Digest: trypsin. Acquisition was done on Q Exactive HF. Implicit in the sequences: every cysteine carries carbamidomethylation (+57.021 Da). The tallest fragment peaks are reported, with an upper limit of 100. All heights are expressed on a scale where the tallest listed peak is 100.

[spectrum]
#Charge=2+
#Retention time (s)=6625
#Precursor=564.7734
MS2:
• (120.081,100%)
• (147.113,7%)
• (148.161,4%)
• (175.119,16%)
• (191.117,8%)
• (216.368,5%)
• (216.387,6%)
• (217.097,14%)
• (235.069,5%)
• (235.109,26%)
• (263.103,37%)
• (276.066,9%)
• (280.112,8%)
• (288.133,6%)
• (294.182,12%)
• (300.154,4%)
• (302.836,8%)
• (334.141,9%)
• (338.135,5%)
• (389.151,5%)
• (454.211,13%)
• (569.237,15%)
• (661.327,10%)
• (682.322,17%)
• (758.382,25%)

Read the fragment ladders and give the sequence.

Charge 2+ and m/z 564.7734 put the neutral mass of the precursor at 1127.532 Da.

y series, read from the C-terminus, beginning at water plus a proton (19.018):
y1 147.113: +128.095 = K
y2 294.182: +147.069 = F
y3 454.211: +160.029 = C(+57.02)
y4 569.237: +115.026 = D
y5 682.322: +113.085 = L/I
From the final y ion to the full peptide (MH+): 446.22 = a gap of unknown composition

From a start of one proton (1.007), the b ions read from the N-terminal end:
b2 263.103: +262.096 = perhaps D + F, or M + M (order unknown)
b3 334.141: +71.038 = A

Joining the ladders at b 334.141 and y 682.322: 113.08 = L/I

Partial sequence: [gap 262.096]ALLDCFK. L is written for L/I.

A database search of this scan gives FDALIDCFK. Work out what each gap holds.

- FD: calculated 262.095, observed 262.096
Calculated mass 1127.532 Da; observed 1127.532 Da.

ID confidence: 0.99
Annotated peaks: 120.081 imm. F | 147.113 y1 | 235.109 a2 | 263.103 b2 | 276.066 internal DC | 294.182 y2 | 300.154 internal DAL | 334.141 b3 | 389.151 internal IDC | 454.211 y3 | 569.237 y4 | 682.322 y5